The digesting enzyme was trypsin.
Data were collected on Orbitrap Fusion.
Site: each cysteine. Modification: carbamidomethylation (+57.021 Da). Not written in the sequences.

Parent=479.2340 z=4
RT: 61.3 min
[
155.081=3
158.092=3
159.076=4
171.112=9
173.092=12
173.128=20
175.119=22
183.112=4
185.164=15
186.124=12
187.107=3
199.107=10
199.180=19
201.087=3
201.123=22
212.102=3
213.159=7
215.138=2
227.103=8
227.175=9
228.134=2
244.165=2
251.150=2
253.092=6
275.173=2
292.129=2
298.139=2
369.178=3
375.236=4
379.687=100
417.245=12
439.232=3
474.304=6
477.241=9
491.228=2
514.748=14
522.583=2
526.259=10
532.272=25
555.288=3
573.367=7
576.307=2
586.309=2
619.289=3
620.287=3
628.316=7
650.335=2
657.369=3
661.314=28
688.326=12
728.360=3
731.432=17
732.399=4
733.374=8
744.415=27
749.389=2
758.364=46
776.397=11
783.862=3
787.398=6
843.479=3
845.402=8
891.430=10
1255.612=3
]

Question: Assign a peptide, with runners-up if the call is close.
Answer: TASAQAEGGIHDLHSYTR
Confidence in the match: secure
Not ruled out: none in contention

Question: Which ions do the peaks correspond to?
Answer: 175.119 -> y1; 439.232 -> y3; 526.259 -> y4; 776.397 -> y6; 891.430 -> y7; 514.748 -> y8^2; 1255.612 -> y11; 628.316 -> y11^2; 728.360 -> y13^2; 173.092 -> b2; 158.092 -> y1-NH3; 783.862 -> y14-NH3^2; 155.081 -> b2-H2O

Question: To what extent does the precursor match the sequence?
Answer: A theoretical m/z of 479.2330 puts the error at +2.2 ppm.

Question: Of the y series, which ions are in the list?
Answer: y1, y3, y4, y6, y7, y8, y11 and y13.